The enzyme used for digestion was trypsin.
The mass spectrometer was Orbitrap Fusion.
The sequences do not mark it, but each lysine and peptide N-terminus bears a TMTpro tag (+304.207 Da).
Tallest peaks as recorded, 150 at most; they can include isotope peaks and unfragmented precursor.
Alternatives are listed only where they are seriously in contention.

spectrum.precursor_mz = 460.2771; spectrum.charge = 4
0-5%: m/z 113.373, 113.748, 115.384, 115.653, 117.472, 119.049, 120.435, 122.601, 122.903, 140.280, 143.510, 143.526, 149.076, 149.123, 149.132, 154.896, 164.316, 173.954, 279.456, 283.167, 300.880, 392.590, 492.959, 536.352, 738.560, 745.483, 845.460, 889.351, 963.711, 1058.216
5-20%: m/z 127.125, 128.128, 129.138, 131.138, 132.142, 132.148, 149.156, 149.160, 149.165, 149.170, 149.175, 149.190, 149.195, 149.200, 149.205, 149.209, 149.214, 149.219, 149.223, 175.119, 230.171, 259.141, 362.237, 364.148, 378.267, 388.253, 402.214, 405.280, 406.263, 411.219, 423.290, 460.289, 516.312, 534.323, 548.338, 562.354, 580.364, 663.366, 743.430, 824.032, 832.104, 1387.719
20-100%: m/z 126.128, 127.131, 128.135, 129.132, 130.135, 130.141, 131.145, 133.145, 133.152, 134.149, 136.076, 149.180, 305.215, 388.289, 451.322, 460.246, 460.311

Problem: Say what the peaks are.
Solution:
305.22	intact tag
136.08	Imm-Y
131.15	reporter
127.13	reporter
128.14	reporter
134.15	reporter
129.13	reporter
130.14	reporter
130.14	reporter
133.15	reporter
126.13	reporter
451.32	y1
133.15	reporter
580.36	y2
548.34	b4++
131.14	reporter
132.15	reporter
534.32	b2
406.26	b1
128.13	reporter
127.13	reporter
132.14	reporter
129.14	reporter
562.35	y2-H2O
663.37	b3
743.43	y3
516.31	b2-H2O
378.27	a1

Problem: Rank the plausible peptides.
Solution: TQEKYEK (confidence 99%)

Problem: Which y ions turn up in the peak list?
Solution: y1, y2 and y3.